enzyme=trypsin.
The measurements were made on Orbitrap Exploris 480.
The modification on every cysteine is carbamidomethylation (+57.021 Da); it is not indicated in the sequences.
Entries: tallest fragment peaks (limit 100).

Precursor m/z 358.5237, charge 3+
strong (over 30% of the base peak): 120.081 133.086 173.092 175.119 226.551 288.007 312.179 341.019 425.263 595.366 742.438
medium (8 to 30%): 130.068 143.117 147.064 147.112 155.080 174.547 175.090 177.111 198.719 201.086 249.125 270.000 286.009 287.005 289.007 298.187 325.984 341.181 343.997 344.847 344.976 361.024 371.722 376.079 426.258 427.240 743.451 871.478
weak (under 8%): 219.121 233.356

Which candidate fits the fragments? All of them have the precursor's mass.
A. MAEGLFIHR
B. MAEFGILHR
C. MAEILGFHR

B, namely MAEFGILHR. A count of matched b and y ions gives 6 for A, 8 for B and 5 for C.

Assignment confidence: 99%
Matched peaks:
120.081  imm(F)
175.090  a2
175.119  y1
298.187  y5^2+
312.179  y2
371.722  y6^2+
425.263  y3
427.240  y7-H2O^2+
595.366  y5
742.438  y6
871.478  y7